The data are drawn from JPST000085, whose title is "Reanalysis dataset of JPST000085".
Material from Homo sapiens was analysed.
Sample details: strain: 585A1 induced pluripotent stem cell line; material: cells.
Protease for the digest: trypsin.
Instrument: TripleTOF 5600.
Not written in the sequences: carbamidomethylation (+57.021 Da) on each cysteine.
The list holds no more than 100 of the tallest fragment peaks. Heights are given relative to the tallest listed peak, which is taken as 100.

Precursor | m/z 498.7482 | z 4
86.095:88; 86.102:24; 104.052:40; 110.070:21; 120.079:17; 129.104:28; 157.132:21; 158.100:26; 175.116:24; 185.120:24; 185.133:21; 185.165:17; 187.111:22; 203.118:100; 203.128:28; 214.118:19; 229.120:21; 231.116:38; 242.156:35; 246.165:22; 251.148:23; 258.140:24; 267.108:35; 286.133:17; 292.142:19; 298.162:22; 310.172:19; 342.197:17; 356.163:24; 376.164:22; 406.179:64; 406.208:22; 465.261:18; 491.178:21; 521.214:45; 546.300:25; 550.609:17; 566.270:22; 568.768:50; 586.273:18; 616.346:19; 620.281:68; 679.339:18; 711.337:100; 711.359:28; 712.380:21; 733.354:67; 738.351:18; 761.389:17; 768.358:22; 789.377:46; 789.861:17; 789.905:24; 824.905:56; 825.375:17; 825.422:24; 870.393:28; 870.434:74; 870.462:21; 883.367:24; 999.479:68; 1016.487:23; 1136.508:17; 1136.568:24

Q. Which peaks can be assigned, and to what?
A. 86.10 immonium L/I, 104.05 immonium M, 110.07 immonium H, 175.12 y1, 203.12 a2, 214.12 int GVG, 229.12 int VE, 231.12 b2, 251.15 int HL, 267.11 int EH, 406.18 y3, 521.21 y4, 568.77 y9++, 620.28 y5, 711.34 y12++, 733.35 y6, 789.38 y14++, 824.91 y15++, 870.43 y7, 999.48 y8, 1136.51 y9

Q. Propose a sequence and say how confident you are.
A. {"MVLAGVGVEHEHLVDCAR": "confident, 99%"}